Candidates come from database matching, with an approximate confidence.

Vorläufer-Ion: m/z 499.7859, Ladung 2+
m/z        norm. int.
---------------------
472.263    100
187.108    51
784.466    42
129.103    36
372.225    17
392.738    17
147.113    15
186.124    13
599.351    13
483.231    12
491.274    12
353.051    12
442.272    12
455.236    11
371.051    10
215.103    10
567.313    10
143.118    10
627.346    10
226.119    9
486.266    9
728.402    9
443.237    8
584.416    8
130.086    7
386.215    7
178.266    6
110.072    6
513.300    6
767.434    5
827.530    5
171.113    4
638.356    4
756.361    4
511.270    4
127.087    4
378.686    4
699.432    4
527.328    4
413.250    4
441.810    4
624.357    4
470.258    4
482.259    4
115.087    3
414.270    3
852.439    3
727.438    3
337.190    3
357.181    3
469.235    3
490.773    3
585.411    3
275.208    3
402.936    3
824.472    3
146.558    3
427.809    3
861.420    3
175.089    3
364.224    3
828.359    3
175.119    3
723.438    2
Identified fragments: 147.113: y1 +K | 372.225: y3 +PQ | 486.266: y4 +N | 599.351: y5 +I | 727.438: y6 +K | 364.224: y6 2+ | 784.466: y7 +G | 392.738: y7 2+ | 442.272: y8 2+ +V | 215.103: b2 +DV | 513.300: b5 +GKI | 627.346: b6 +N | 129.103: y1-H2O | 130.086: y1-NH3 | 469.235: y4-NH3 | 767.434: y7-NH3 | 187.108: a2 | 490.773: prec-H2O 2+ | 491.274: prec-NH3 2+ | 413.250: GKIN internal
Sequence: DVGKINPQK
Est. probability: 0.99
Not ruled out: -
Mods: none | Formula: C43H75N13O14 | Precursor mass error: +1.6 ppm | Cleavages seen: 7 of 8 | From protein: AP-3 complex subunit mu-2 (AP3M2, P53677) | Residues: 342-350 | Neutral mass: 997.557 Da

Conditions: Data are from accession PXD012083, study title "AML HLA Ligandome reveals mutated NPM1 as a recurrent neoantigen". Derived from Homo sapiens. The sample: clinical group: acute myeloid leukemia; extract: HLA-bound peptides (immunoprecipitation). Which protease was used? None; the peptides were measured undigested. MS/MS fragmentation: HCD.